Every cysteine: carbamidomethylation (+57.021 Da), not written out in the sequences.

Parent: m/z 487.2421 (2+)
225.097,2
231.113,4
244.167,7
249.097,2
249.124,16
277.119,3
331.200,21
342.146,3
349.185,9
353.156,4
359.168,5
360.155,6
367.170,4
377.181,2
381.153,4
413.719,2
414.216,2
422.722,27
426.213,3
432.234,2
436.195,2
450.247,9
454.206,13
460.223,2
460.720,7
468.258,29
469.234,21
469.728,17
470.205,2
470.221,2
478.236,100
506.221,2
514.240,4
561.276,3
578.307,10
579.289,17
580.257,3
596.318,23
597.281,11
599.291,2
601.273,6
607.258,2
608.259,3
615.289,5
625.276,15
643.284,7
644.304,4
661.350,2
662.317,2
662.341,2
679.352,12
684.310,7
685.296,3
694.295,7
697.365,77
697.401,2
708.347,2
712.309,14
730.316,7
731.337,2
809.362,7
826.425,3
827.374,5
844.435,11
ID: EFTQHSPK
Probability correct: 99%
Not ruled out: none
Modified residues: none
Chemical formula: C43H64N12O14
Calculated mass: 972.4665 Da
Matched intensity: 77%
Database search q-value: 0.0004
Taxon: Pichia kudriavzevii
Neutral mass: 972.470 Da
Residues whose order the peaks leave open: none
Assignments:
  478.236 precursor-H2O++
  697.365 y6
  468.258 y4
  422.722 y7++
  596.318 y5
  331.200 y3
  579.289 y5-NH3
  249.124 a2
  625.276 b5-H2O
  712.309 b6-H2O
  454.206 internal TQHS
  679.352 y6-H2O
  844.435 y7
  578.307 y5-H2O
  349.185 y6++
  450.247 y4-H2O
  730.316 b6
  244.167 y2
  809.362 b7-H2O
  643.284 b5
  360.155 b3-H2O
  827.374 b7
  615.289 a5
  353.156 internal QHS
  514.240 internal FTQH
  277.119 b2
  826.425 y7-H2O
  377.181 internal FTQ
  413.719 y7-H2O++
  225.097 internal HS
  506.221 b4

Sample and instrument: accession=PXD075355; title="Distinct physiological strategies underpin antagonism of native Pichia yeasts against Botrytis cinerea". Species in the dataset: Pichia kudriavzevii and Pichia kluyveri. The sample: material: cells from culture; treatment: mono-culture. The protein sample was treated with trypsin for digestion. MS instrument: timsTOF Pro.